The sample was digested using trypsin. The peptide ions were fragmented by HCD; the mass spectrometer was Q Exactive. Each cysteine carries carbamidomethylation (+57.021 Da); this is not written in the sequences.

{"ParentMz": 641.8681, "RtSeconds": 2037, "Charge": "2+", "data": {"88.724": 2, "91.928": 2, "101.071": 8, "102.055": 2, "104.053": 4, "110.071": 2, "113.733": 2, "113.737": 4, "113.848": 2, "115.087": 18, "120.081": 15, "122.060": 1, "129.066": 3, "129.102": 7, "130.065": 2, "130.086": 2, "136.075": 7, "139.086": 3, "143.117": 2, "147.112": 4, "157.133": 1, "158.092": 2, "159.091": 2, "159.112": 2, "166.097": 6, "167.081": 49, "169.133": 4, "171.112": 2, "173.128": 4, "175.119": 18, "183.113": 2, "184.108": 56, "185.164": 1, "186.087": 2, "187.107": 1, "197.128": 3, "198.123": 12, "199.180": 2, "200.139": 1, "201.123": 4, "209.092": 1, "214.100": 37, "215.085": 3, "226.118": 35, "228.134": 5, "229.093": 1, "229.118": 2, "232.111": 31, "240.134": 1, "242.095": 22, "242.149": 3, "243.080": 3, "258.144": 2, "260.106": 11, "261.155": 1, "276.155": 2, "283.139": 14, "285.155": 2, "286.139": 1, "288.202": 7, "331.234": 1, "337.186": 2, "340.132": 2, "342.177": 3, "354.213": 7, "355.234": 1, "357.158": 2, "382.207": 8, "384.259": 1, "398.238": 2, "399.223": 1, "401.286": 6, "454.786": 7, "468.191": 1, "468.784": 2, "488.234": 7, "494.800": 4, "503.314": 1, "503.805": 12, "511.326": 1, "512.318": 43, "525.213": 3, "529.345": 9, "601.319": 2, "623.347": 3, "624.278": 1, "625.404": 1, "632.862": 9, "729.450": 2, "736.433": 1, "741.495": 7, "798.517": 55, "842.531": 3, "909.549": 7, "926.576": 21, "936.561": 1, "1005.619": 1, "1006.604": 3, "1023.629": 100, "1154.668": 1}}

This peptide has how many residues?
The peptide is 11 residues long.

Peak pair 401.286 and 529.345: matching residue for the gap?
Peak-to-peak difference 128.059; matches glutamine (Q), residue mass 128.059.

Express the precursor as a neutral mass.
First m/z − 1.00728, then × 2: 1281.722 Da.

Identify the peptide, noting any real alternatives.
QMPQGVLQLLR [confident, 99%]

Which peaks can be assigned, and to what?
101.071 -> a1, 104.053 -> Imm-M, 158.092 -> y1-17, 175.119 -> y1, 186.087 -> QG internal, 198.123 -> PQ-28 internal, 226.118 -> PQ internal, 232.111 -> a2, 242.095 -> b2-18, 242.149 -> LQ internal, 243.080 -> b2-17, 260.106 -> b2, 283.139 -> PQG internal, 285.155 -> QGV internal, 288.202 -> y2, 340.132 -> b3-17, 355.234 -> LQL internal, 357.158 -> b3, 382.207 -> PQGV internal, 384.259 -> y3-17, 398.238 -> QGVL internal, 401.286 -> y3, 468.191 -> b4-17, 503.805 -> y9-17^2+, 512.318 -> y9^2+, 525.213 -> b5-17, 529.345 -> y4, 623.347 -> PQGVLQ internal, 624.278 -> b6-17, 625.404 -> y5-17, 632.862 -> p-18^2+, 741.495 -> y6, 798.517 -> y7, 909.549 -> y8-17, 926.576 -> y8, 1006.604 -> y9-17, 1023.629 -> y9, 1154.668 -> y10

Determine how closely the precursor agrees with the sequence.
theoretical_mz=641.8686; error=-0.8 ppm.

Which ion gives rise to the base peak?
Ion: y9. m/z: 1023.629. Corresponds to the last 9 residues (PQGVLQLLR), charge 1+.

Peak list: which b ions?
b2 and b3.

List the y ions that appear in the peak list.
y1, y2, y3, y4, y6, y7, y8, y9 and y10.